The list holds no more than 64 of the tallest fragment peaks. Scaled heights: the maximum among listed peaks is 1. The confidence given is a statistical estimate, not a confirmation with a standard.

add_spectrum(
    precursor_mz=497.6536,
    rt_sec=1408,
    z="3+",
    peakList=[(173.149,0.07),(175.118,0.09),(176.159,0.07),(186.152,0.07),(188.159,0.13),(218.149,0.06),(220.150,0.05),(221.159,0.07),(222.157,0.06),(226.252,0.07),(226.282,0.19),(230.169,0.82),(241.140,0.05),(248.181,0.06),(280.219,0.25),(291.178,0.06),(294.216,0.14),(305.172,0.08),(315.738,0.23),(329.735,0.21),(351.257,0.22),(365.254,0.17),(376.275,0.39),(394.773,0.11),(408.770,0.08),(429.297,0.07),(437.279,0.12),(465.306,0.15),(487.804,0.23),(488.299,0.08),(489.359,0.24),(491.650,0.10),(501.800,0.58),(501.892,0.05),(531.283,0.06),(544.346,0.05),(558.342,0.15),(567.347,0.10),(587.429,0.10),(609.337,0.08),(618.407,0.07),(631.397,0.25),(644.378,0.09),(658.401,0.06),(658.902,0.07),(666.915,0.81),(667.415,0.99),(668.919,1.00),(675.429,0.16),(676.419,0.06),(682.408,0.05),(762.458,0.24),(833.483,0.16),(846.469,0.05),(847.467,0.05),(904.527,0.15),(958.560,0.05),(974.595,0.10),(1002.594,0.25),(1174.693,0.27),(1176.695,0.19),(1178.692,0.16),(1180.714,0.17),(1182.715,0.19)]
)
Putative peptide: (+229.16)-K(+229.16)AASGEIK(+229.16)
Assignment confidence: 99%
Competing matches: nothing close
Mods: a TMT 6/10/11-plex tag on the N-terminus, a TMT 6/10/11-plex tag on K1 and a TMT 6/10/11-plex tag on K8
Elemental formula: C58[13C]12H122N13[15N]3O18
Calculated mass: 1489.9437 Da
Precursor mass error: -3.1 ppm
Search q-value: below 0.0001
From protein: Isopentenyl-diphosphate Delta-isomerase 1 (IDI1, Q13907)
Taxon: Homo sapiens
Precursor neutral mass: 1489.939 Da
Order taken from the database: none
Annotated peaks:
- whole tag, 230.169
- b1++, 294.216
- b2++, 329.735
- b3++, 365.254
- y1, 376.275
- b4++, 408.770
- b5++, 437.279
- y2, 489.359
- parent-H2O+++, 491.650
- b6++, 501.800
- b7++, 558.342
- b1, 587.429
- y3, 618.407
- y4-NH3, 658.401
- y4, 675.429
- y5, 762.458
- y6, 833.483
- y7, 904.527
- a6, 974.595
- b6, 1002.594

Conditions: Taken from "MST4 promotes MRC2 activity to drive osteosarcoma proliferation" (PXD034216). Source organism: Homo sapiens. Protein digestion was performed with trypsin. Spectra were acquired by HCD fragmentation; the instrument was Orbitrap Fusion.